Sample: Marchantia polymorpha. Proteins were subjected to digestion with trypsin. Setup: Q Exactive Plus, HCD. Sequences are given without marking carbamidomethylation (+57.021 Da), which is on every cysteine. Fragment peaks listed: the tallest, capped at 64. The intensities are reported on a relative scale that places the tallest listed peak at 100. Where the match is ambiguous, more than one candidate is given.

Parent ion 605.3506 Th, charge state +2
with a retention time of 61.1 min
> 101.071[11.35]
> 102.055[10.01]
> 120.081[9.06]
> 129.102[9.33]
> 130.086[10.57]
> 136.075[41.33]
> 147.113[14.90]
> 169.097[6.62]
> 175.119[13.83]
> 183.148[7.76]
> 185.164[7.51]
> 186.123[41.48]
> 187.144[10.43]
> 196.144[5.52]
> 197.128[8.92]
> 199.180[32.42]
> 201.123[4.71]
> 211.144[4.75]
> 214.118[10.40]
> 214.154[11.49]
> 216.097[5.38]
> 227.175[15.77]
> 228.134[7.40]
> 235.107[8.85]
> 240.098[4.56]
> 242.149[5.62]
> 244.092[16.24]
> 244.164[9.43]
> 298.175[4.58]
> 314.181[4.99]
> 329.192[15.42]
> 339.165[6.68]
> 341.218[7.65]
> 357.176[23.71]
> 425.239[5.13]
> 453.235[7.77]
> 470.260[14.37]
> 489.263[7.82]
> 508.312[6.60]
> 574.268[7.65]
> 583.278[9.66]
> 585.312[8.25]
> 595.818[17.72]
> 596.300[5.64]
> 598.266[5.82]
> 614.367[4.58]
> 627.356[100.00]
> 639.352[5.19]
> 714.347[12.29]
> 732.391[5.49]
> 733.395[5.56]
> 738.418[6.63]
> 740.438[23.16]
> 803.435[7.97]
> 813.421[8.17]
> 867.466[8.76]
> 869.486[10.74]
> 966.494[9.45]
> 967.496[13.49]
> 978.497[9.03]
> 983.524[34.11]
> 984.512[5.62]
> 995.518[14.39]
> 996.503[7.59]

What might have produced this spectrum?
LLNELPVQQR - 0.99

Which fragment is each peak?
immonium Q at 101.071 | immonium E at 102.055 | y1 at 175.119 | a2 at 199.180 | b2 at 227.175 | y5++ at 314.181 | internal LNE-H2O at 339.165 | b3 at 341.218 | internal LNE at 357.176 | b4-NH3 at 453.235 | b4 at 470.260 | y5 at 627.356 | y6 at 740.438 | y7 at 869.486 | y8-NH3 at 966.494 | y8 at 983.524